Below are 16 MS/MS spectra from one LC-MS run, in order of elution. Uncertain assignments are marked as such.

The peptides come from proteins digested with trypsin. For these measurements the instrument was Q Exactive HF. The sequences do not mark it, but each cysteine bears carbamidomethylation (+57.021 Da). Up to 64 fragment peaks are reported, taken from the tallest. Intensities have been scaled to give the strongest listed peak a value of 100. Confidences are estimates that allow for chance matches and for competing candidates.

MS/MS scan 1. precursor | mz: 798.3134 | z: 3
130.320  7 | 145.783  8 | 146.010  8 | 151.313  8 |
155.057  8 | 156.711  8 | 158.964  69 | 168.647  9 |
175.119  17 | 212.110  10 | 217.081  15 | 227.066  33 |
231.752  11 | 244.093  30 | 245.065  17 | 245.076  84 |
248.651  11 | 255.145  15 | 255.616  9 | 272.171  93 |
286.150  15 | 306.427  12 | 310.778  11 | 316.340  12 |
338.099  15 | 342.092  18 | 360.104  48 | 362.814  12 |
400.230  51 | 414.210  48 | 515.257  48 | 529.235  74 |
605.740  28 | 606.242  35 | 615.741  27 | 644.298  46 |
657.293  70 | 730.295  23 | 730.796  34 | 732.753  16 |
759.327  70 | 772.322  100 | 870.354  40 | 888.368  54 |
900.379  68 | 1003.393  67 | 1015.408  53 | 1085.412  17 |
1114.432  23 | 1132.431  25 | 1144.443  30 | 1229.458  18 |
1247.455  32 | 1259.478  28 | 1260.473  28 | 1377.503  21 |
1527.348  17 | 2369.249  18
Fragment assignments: 772.322 (b6), 272.171 (y2), 245.076 (DE internal), 529.235 (b4), 657.293 (b5), 759.327 (y6), 900.379 (b7), 1003.393 (y8), 888.368 (y7), 1015.408 (b8), 400.230 (y3), 360.104 (DED internal), 414.210 (b3), 515.257 (y4), 644.298 (y5), 870.354 (y7-H2O), 227.066 (DE-H2O internal), 1247.455 (y10), 1144.443 (b9), 244.093 (QD internal), 1260.473 (b10 isotope), 1259.478 (b10), 1132.431 (y9), 1114.432 (y9-H2O), 1229.458 (y10-H2O), 342.092 (DED-H2O internal), 175.119 (y1), 255.145 (y2-NH3), 217.081 (DE-CO internal), 286.150 (b2)
Best match: REQDQDQDEDEDEDEDQPR selected as M+2
Confidence in the match: very strong
Other possibilities: -
Modified residues: none; Bonds covered: 17 of 18

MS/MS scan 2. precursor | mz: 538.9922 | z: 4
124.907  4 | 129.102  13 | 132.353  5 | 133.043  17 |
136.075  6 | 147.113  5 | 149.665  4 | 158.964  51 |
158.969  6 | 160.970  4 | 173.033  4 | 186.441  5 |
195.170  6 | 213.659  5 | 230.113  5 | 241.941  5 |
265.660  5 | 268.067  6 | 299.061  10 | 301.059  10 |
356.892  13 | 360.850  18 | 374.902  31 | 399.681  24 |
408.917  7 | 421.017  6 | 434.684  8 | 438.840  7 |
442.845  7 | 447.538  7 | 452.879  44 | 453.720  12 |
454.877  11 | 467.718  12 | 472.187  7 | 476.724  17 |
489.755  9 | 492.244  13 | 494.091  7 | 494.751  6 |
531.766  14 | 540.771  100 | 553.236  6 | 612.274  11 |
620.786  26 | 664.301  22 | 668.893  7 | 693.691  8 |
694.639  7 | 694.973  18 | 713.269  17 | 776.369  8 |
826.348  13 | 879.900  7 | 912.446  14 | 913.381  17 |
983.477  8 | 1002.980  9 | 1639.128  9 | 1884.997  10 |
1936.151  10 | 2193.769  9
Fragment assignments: 540.771 (y10^2), 620.786 (y11^2), 664.301 (y12^2), 360.850 (y10^3), 694.973 (y18^3 isotope), 713.269 (b6), 133.043 (imm(C(cam))), 913.381 (b8), 531.766 (y10-H2O^2), 912.446 (y8), 492.244 (y9^2), 826.348 (b7), 129.102 (y1-H2O), 612.274 (y11-NH3^2), 983.477 (y9), 694.639 (y18^3), 553.236 (b5), 230.113 (AAS internal), 147.113 (y1)
Best match: AN(+0.98)THQCLSCPAASRPGCHK
Confidence in the match: moderate
Other possibilities: ANTHQ(+0.98)CLSCPAASRPGCHK - very weak

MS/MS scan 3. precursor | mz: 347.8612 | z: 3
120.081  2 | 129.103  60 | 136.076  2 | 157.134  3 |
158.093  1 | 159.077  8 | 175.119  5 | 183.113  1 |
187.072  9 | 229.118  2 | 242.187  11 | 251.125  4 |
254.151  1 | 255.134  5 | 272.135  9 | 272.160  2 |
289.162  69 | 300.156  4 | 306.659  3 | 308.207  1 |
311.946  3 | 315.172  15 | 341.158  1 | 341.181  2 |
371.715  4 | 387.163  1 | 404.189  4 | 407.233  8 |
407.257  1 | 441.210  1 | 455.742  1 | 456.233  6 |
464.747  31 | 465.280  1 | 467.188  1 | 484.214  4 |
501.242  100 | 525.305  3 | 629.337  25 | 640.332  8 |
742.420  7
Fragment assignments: 501.242 (y4), 289.162 (y2), 464.747 (y8^2), 629.337 (y5), 315.172 (y5^2), 242.187 (LK internal), 272.135 (y2-NH3), 187.072 (N(+0.98)A internal), 407.233 (y7^2), 159.077 (N(+0.98)A-CO internal), 742.420 (y6), 456.233 (y8-NH3^2), 175.119 (y1), 484.214 (y4-NH3), 300.156 (b3), 404.189 (y3), 251.125 (y4^2), 371.715 (y6^2), 306.659 (y5-NH3^2), 229.118 (b2), 272.160 (a3), 341.181 (KPD internal), 387.163 (y3-NH3), 455.742 (y8-H2O^2), 158.093 (y1-NH3)
Best match: LN(+0.98)ALKPDNR
Confidence in the match: very strong
Other possibilities: -
Modified residues: deamidation on N2; Bonds covered: 8 of 8

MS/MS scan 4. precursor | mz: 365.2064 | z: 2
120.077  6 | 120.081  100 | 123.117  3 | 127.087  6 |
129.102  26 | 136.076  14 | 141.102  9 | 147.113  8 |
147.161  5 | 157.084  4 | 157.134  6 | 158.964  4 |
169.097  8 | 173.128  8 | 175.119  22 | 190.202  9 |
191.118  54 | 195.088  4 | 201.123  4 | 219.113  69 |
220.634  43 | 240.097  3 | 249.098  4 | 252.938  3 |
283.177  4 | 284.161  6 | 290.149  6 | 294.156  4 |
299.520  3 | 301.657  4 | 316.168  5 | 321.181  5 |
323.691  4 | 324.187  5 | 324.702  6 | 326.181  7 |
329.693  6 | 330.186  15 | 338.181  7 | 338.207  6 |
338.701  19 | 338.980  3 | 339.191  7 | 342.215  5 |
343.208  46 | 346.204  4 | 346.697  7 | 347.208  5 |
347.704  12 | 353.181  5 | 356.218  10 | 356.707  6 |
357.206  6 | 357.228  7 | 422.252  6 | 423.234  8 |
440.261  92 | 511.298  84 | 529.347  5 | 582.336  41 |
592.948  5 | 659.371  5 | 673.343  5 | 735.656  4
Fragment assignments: 120.081 (imm(F)), 440.261 (y4), 511.298 (y5), 219.113 (b2), 191.118 (a2), 343.208 (y3), 220.634 (y4^2), 582.336 (y6), 175.119 (y1), 141.102 (AP-CO internal), 423.234 (y4-NH3), 169.097 (AP internal), 326.181 (y3-NH3), 422.252 (y4-H2O), 290.149 (b3)
Best match: FAAPPAR
Confidence in the match: very strong
Other possibilities: -
Modified residues: none; Bonds covered: 5 of 6

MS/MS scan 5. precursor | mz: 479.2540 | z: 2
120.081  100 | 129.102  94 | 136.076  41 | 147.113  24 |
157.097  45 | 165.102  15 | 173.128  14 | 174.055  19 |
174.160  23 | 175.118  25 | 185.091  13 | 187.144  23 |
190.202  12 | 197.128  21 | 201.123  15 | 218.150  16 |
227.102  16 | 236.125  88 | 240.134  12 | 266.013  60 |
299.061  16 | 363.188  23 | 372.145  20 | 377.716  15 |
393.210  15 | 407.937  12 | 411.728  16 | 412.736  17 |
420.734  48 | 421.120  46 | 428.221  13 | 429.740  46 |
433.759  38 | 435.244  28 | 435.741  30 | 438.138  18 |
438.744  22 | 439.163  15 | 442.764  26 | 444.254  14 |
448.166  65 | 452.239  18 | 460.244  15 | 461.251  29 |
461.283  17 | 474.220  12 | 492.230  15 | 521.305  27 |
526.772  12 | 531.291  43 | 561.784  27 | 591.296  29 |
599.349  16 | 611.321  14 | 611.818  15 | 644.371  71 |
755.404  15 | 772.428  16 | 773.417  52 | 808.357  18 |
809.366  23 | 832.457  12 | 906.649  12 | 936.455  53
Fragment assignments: 644.371 (y5), 773.417 (y6), 157.097 (a2), 531.291 (y4), 435.741 (y7^2), 175.118 (y1), 755.404 (y6-H2O), 185.091 (b2)
Best match: SPQ(+0.98)LENLR
Confidence in the match: very strong
Other possibilities: -
Modified residues: deamidation on Q3; Bonds covered: 5 of 7

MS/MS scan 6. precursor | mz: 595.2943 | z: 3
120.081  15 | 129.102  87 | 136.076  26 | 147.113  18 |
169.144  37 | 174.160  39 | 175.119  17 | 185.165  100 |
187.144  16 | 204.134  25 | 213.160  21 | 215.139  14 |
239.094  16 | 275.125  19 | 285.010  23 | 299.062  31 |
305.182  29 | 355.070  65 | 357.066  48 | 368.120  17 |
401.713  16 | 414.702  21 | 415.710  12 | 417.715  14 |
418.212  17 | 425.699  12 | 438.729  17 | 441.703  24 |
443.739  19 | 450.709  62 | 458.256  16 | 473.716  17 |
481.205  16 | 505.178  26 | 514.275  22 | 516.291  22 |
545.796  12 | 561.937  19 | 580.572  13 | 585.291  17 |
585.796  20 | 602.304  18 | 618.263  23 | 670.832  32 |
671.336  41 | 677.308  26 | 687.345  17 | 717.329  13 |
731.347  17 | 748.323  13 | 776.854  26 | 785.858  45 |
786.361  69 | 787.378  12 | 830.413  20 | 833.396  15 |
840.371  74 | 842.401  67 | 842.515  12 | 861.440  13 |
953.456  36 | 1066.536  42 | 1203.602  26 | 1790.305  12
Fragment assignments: 185.165 (a2), 129.102 (y1-H2O), 840.371 (y7), 786.361 (y13^2 isotope), 842.401 (y14^2), 785.858 (y13^2), 1066.536 (y9), 671.336 (y11^2 isotope), 953.456 (y8), 670.832 (y11^2), 305.182 (y3), 136.076 (imm(Y)), 505.178 (DDHH internal), 776.854 (y13-H2O^2), 1203.602 (y10), 677.308 (y6), 204.134 (y2), 213.160 (b2), 830.413 (b7), 561.937 (y14^3), 602.304 (y10^2), 147.113 (y1), 368.120 (DDH internal), 481.205 (LDDH internal), 833.396 (y14-H2O^2), 717.329 (b6), 415.710 (b7^2)
Best match: VLDDHHLIYNEETGK selected as M+1
Confidence in the match: very strong
Other possibilities: -
Modified residues: none; Bonds covered: 11 of 14

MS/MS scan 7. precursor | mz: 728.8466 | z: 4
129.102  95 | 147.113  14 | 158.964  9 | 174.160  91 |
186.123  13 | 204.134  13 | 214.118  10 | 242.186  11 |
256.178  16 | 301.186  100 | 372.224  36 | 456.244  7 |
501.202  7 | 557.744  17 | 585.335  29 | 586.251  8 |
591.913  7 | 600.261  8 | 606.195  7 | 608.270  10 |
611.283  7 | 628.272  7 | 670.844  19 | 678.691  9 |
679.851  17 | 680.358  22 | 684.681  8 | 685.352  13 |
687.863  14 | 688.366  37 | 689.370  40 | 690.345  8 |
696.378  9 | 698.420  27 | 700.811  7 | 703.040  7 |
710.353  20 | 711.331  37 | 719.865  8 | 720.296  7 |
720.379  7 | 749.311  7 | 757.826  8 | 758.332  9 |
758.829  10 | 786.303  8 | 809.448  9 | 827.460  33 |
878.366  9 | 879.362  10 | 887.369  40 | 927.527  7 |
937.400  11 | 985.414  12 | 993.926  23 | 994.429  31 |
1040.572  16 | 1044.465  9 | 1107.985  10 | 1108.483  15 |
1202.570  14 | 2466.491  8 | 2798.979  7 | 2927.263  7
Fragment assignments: 301.186 (y3), 129.102 (y1-H2O), 887.369 (b16^2), 372.224 (y4), 827.460 (y8), 994.429 (b18^2 isotope), 585.335 (y6), 698.420 (y7), 993.926 (b18^2), 557.744 (b9^2), 1040.572 (y10), 1108.483 (b20^2 isotope), 147.113 (y1), 186.123 (y2-H2O), 204.134 (y2), 985.414 (b18-NH3^2), 937.400 (b8-CH4SO), 758.829 (b13^2 2nd isotope), 1107.985 (b20^2), 608.270 (b10^2), 878.366 (b16-H2O^2), 758.332 (b13^2 isotope), 809.448 (y8-H2O), 786.303 (b6), 757.826 (b13^2), 749.311 (b13-NH3^2), 700.811 (b12^2), 591.913 (b16^3), 501.202 (b8^2), 456.244 (NVEI internal)
Best match: N(+0.98)HKEEM(+15.99)SQLTGQNSGDVNVEINVAPGK
Confidence in the match: strong
Other possibilities: NHKEEM(+15.99)SQ(+0.98)LTGQNSGDVNVEINVAPGK - very weak
Modified residues: deamidation on N1 and oxidation on M6; Bonds covered: 16 of 26; Source protein: Keratin, type I cytoskeletal 9 (KRT9, P35527); Location: 291-317

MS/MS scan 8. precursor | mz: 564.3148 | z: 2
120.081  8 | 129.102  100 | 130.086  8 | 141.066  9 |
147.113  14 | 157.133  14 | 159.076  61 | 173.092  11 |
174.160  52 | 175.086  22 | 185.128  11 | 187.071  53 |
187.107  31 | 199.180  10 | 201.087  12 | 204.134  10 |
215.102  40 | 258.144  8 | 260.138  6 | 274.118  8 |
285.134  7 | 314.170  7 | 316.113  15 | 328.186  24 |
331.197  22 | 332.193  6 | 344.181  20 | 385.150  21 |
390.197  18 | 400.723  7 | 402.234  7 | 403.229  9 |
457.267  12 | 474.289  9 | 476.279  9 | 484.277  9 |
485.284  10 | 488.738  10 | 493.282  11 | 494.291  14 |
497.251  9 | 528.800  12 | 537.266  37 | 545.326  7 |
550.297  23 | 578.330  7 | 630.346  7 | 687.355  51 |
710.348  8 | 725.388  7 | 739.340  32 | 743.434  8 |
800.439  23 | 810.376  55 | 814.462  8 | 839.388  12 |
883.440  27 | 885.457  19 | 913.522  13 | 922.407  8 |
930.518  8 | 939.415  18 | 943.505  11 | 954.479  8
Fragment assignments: 129.102 (y1-H2O), 687.355 (y7), 215.102 (b2), 187.107 (a2), 328.186 (b3), 550.297 (y6), 800.439 (y8), 344.181 (y7^2), 147.113 (y1), 913.522 (y9), 457.267 (y9^2), 204.134 (y2), 403.229 (y5), 120.081 (imm(F)), 130.086 (y1-NH3), 258.144 (y3-NH3), 578.330 (b5), 400.723 (y8^2), 332.193 (y4)
Best match: DVLLHFAGAGK
Confidence in the match: very strong
Other possibilities: -
Modified residues: none; Bonds covered: 8 of 10

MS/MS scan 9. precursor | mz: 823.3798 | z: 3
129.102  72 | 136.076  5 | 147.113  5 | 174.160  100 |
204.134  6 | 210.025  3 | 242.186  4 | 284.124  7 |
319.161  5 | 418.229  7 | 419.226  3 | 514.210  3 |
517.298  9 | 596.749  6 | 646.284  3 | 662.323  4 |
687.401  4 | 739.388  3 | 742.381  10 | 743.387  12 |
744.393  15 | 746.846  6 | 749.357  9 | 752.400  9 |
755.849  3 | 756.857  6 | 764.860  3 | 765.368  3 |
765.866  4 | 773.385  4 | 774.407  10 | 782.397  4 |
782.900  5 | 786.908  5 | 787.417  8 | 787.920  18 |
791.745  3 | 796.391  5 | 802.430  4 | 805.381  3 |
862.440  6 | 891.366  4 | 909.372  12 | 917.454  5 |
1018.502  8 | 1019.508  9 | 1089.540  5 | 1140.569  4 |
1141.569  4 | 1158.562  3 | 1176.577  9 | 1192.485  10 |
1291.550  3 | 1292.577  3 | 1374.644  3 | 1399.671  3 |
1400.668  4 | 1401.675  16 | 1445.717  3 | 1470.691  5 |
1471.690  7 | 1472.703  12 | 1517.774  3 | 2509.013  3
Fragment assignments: 129.102 (y1-H2O), 909.372 (b8), 1192.485 (b11), 517.298 (y5), 1019.508 (y10 isotope), 1176.577 (y12), 1018.502 (y10), 418.229 (y4), 284.124 (PGE internal), 204.134 (y2), 596.749 (b11^2), 917.454 (y9), 1089.540 (y11), 319.161 (y3), 147.113 (y1), 136.076 (imm(Y)), 687.401 (y7), 802.430 (y8), 891.366 (b8-H2O), 1158.562 (y12-H2O), 1291.550 (b12), 646.284 (b12^2)
Best match: YDSTHGTFPGEVSATDN(+0.98)GIVVDGK selected as M+1
Confidence in the match: strong
Other possibilities: -
Modified residues: deamidation on N17; Bonds covered: 13 of 23

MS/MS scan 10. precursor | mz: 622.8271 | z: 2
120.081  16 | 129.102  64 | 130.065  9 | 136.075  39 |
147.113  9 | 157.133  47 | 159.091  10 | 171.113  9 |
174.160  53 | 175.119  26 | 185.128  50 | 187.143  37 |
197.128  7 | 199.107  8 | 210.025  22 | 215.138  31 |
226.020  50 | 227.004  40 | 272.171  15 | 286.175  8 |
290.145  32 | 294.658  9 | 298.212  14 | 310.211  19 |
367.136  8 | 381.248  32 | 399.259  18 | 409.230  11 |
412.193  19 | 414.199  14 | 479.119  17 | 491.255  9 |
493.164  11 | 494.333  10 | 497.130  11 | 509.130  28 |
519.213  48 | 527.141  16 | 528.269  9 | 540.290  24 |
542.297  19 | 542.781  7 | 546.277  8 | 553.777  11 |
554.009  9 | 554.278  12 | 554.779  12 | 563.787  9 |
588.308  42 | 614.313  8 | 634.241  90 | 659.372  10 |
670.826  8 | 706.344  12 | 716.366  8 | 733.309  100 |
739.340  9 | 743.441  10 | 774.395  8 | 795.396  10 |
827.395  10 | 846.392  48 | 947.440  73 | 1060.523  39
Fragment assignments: 733.309 (y6), 634.241 (y5), 947.440 (y8), 185.128 (b2), 519.213 (y4), 846.392 (y7), 157.133 (a2), 1060.523 (y9), 187.143 (LT-CO internal), 381.248 (b4-H2O), 290.145 (y2), 215.138 (LT internal), 175.119 (y1), 399.259 (b4), 298.212 (b3), 494.333 (b5-H2O), 614.313 (p-NH3^2), 197.128 (LT-H2O internal)
Best match: AILTLVN(+0.98)NDDR
Confidence in the match: strong
Other possibilities: -
Modified residues: deamidation on N7; Bonds covered: 8 of 10

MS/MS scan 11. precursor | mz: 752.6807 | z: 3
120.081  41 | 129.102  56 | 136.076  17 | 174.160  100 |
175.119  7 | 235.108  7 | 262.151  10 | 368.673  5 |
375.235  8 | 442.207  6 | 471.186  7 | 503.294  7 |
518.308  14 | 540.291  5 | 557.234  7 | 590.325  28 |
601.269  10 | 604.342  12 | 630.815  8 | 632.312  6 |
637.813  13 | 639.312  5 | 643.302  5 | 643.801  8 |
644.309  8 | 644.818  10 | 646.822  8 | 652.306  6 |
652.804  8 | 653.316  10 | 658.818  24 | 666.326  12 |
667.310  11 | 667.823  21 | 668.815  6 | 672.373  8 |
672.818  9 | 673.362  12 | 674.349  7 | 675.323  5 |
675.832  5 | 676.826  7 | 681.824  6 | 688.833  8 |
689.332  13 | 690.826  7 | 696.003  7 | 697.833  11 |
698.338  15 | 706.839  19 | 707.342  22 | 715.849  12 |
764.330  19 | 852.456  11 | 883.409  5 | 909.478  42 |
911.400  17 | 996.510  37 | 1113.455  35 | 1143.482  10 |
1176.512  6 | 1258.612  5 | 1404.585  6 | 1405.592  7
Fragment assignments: 909.478 (y8), 120.081 (imm(F)), 996.510 (y9), 1113.455 (b9), 590.325 (y5), 764.330 (b6), 136.076 (imm(Y)), 911.400 (b7), 852.456 (y7), 601.269 (b5), 262.151 (y2), 375.235 (y3), 503.294 (y4), 175.119 (y1), 235.108 (b4-NH3^2), 557.234 (b9^2), 1405.592 (b12 isotope), 1404.585 (b12), 1258.612 (y11), 883.409 (a7)
Best match: SQRNDYFSDFSGVYSQISR
Confidence in the match: very strong
Other possibilities: -
Modified residues: none; Bonds covered: 13 of 18

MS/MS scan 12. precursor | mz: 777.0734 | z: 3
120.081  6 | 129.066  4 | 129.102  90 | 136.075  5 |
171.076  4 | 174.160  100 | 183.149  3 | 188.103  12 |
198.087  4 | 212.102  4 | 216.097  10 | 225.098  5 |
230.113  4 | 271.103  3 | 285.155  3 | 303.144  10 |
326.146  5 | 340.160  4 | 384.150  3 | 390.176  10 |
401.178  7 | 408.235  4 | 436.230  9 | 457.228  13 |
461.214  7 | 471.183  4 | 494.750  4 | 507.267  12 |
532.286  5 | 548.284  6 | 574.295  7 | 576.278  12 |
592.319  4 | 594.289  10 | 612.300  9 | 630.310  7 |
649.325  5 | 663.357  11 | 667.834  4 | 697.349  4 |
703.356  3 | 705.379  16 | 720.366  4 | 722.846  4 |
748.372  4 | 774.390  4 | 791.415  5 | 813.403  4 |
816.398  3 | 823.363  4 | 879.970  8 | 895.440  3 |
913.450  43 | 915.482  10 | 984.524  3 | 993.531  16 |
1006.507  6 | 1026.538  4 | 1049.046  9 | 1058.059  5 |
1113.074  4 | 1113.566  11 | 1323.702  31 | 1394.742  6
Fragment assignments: 913.450 (y8), 1323.702 (y12), 705.379 (y21^3), 993.531 (y20^2), 457.228 (y8^2), 188.103 (a2), 1113.566 (y10), 390.176 (y3), 915.482 (y18^2), 216.097 (b2), 303.144 (y2), 1049.046 (y21-NH3^2), 879.970 (y17^2), 461.214 (y4), 401.178 (b4), 574.295 (y5), 548.284 (y10-H2O^2), 120.081 (imm(F)), 1006.507 (b11), 1394.742 (y13), 326.146 (b3-H2O), 225.098 (SH internal), 198.087 (b2-H2O), 1026.538 (y9), 212.102 (PN internal), 129.066 (AG internal), 340.160 (PNQ internal), 230.113 (TQ internal), 494.750 (b11-H2O^2), 895.440 (y8-H2O), 285.155 (QGV internal), 984.524 (y20-H2O^2), 816.398 (y7), 384.150 (b4-NH3)
Best match: NTQGVAGLGHAPISLPNQLASHF
Confidence in the match: very strong
Other possibilities: -
Modified residues: none; Bonds covered: 15 of 22

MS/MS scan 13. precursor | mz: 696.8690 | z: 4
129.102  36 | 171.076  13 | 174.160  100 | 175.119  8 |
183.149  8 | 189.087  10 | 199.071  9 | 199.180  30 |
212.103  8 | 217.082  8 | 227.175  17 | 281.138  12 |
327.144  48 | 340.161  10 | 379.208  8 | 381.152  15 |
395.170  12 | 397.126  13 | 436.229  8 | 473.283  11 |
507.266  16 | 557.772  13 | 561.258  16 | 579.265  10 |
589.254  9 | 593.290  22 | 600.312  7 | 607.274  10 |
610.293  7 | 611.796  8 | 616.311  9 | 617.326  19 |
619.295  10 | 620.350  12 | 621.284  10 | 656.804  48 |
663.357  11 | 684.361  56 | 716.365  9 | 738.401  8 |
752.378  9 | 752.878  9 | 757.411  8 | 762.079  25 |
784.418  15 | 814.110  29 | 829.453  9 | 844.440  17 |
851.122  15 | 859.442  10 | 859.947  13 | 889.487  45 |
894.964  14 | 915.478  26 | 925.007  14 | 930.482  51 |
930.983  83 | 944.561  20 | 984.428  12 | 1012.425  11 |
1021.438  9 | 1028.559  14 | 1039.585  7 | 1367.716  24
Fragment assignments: 684.361 (y12^2), 889.487 (y16^2), 814.110 (y24^3), 915.478 (y8), 762.079 (y22^3), 1367.716 (y12), 844.440 (y7), 784.418 (y14^2), 925.007 (y17^2), 1028.559 (y9), 620.350 (y5), 473.283 (y4), 340.161 (PNQ internal), 189.087 (a2), 199.071 (b2-H2O), 175.119 (y1), 217.082 (b2), 738.401 (y21^3), 379.208 (y6^2), 757.411 (y6), 600.312 (b13-H2O^2)
Best match: N(+0.98)TQGVAGLGHAPISLPNQLASHFGLQR
Confidence in the match: strong
Other possibilities: -
Modified residues: deamidation on N1; Bonds covered: 15 of 26

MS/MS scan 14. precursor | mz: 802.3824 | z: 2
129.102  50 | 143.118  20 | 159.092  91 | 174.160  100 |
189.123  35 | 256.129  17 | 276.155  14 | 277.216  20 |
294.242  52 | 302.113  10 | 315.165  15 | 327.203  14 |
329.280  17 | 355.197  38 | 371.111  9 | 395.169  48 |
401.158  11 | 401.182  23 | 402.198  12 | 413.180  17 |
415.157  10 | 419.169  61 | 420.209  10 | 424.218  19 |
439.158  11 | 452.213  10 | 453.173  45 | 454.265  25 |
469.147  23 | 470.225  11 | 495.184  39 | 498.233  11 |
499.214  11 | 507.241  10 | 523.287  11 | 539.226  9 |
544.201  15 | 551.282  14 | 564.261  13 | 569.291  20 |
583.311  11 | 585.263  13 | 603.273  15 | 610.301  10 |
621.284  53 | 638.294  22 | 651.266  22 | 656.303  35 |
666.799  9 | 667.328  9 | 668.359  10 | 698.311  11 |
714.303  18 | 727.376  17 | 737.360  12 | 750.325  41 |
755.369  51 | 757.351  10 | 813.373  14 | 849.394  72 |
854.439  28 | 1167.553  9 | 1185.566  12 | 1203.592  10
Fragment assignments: 159.092 (imm(W)), 849.394 (y10), 621.284 (y8), 755.369 (b7), 750.325 (y9), 355.197 (PSAV internal), 189.123 (y2), 656.303 (b6), 854.439 (b8), 454.265 (PSAVV internal), 401.182 (b3), 638.294 (b6-H2O), 727.376 (a7), 256.129 (PSA internal), 603.273 (y8-H2O), 315.165 (y4-H2O), 276.155 (y3), 585.263 (b5), 564.261 (y7), 737.360 (b7-H2O), 1185.566 (y14-H2O), 402.198 (y5-H2O), 583.311 (PSAVVE internal), 498.233 (b4), 507.241 (y6), 1203.592 (y14), 420.209 (y5)
Best match: VDWPSAVVEGGSSGSGL
Confidence in the match: very strong
Other possibilities: -
Modified residues: none; Bonds covered: 12 of 16

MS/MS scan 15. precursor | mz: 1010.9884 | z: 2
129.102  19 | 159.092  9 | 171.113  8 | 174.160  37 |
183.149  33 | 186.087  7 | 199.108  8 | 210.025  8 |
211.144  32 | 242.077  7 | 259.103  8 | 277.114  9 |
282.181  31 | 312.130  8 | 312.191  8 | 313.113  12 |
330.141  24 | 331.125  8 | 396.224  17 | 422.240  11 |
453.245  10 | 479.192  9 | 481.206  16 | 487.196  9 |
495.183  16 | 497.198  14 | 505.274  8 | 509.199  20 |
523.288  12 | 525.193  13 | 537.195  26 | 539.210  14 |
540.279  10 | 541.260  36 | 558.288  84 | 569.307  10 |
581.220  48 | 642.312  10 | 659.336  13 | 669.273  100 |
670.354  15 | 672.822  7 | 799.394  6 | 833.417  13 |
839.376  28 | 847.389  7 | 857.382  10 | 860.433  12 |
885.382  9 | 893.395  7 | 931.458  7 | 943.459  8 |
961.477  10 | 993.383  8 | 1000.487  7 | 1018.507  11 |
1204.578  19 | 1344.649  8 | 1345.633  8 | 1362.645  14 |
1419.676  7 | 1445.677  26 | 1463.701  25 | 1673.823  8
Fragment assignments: 558.288 (y6), 541.260 (y6-NH3), 183.149 (PI-CO internal), 211.144 (PI internal), 282.181 (PIA internal), 1445.677 (b14-H2O), 1463.701 (b14), 330.141 (y4-H2O), 1204.578 (b11), 396.224 (PIAN internal), 670.354 (b7), 1362.645 (b13), 833.417 (b8), 659.336 (y7), 523.288 (b6), 1018.507 (b10), 422.240 (PPAGV internal), 540.279 (y6-H2O), 569.307 (PPAGVF internal), 961.477 (b9), 642.312 (y7-NH3), 453.245 (PIANG internal), 159.092 (imm(W)), 277.114 (y3), 1673.823 (b16), 171.113 (a2), 199.108 (b2), 259.103 (y3-H2O), 331.125 (y4-NH3), 943.459 (b9-H2O), 505.274 (b6-H2O), 312.191 (TPI internal), 186.087 (QG internal), 1000.487 (b10-H2O), 799.394 (y9-H2O)
Best match: TPPAGVFYQGWSATPIANGS
Confidence in the match: very strong
Other possibilities: -
Modified residues: none; Bonds covered: 11 of 19

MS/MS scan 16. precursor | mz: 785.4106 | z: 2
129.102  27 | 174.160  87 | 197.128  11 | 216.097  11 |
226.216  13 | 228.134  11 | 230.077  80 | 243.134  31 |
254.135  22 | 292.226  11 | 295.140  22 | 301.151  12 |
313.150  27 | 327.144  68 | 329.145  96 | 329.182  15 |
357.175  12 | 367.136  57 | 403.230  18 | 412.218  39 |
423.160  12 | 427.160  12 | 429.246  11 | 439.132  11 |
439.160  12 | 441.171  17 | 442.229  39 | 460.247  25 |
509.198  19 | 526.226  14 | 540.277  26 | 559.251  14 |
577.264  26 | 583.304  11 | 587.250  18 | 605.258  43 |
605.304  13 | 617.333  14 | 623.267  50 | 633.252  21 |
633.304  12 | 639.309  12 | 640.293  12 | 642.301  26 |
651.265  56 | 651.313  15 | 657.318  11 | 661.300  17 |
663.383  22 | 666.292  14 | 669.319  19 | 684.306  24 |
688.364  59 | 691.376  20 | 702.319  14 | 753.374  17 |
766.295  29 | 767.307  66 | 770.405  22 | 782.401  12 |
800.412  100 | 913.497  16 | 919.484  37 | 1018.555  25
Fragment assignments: 800.412 (y7), 329.145 (b3), 230.077 (b2), 442.229 (b4), 412.218 (PSQV internal), 243.134 (y2-H2O), 313.150 (PSQ internal), 540.277 (PSQVQ internal), 295.140 (PSQ-H2O internal), 770.405 (b7), 669.319 (PSQVQE internal), 753.374 (b7-NH3), 913.497 (y8), 329.182 (ISQ internal), 782.401 (y7-H2O), 639.309 (b6-H2O), 301.151 (a3), 357.175 (VQE internal), 640.293 (b6-NH3), 657.318 (b6)
Best match: DNVISQIPSQVQEL
Confidence in the match: strong
Other possibilities: -
Modified residues: none; Bonds covered: 5 of 13